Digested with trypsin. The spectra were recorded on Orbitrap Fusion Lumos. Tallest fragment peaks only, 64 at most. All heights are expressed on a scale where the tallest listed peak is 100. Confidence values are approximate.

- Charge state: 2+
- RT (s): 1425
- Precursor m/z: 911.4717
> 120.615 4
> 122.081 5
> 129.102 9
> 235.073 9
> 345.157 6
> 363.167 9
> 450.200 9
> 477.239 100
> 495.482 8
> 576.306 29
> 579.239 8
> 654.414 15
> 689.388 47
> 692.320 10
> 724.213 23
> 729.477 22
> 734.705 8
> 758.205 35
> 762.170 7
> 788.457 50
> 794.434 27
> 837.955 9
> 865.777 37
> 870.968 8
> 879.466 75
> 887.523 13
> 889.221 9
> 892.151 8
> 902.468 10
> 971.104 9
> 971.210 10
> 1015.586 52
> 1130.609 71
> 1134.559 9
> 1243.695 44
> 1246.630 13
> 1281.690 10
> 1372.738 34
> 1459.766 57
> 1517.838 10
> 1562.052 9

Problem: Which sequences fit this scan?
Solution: M[Oxidation]SKSEIDQVVLVGGSTR, very high

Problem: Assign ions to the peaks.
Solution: y5 (477.239); y6 (576.306); y7 (689.388); y8 (788.457); y9 (887.523); y10 (1015.586); y11 (1130.609); y12 (1243.695); y13 (1372.738); y15^2+ (794.434); y16^2+ (837.955); b2 (235.073); b3 (363.167); b4 (450.200); b5 (579.239); b6 (692.320); b11 (1246.630); b3-H2O (345.157); b12-CH4SO (1281.690); precursor-CH4SO^2+ (879.466); precursor-H2O^2+ (902.468)